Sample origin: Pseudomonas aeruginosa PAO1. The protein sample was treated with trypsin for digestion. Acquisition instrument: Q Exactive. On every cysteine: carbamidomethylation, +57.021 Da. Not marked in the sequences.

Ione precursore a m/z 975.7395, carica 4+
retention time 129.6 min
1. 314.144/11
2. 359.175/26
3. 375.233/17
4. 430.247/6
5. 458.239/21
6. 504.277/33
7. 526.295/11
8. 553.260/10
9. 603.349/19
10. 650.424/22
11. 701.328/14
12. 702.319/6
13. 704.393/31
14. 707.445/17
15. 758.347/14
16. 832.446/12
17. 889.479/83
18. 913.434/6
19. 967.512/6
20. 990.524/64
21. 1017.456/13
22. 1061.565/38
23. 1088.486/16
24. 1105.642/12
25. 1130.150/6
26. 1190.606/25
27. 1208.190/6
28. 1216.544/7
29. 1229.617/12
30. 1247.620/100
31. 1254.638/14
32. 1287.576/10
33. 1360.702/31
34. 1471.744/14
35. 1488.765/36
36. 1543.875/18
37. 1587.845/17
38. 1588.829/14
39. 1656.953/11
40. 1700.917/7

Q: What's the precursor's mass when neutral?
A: Applying (m/z − 1.00728) × 4 yields 3898.929 Da.

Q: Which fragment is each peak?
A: 1247.620 (y12) | 889.479 (y8) | 990.524 (y9) | 1061.565 (y10) | 1488.765 (y14) | 504.277 (y4) | 704.393 (y6) | 1360.702 (y13) | 359.175 (b3) | 1190.606 (y11) | 458.239 (b4) | 603.349 (y5) | 375.233 (y3) | 1587.845 (y15) | 1088.486 (b10) | 701.328 (b6) | 758.347 (b7) | 1471.744 (y14-NH3) | 1017.456 (b9) | 1229.617 (y12-H2O) | 832.446 (y7) | 314.144 (internal NQA) | 1287.576 (b12) | 1700.917 (y16) | 1216.544 (b11) | 430.247 (a4)

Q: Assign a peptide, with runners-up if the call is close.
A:
* VQMVNEGMQAQATGAEQINQALVQLGEATGQTVESLR [99%]

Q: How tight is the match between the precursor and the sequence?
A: From the calculated m/z, 975.7361, an error of +3.5 ppm follows.

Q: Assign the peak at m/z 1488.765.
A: m/z 1488.765 corresponds to y14, i.e. the last 14 residues (QLGEATGQTVESLR), charge 1+.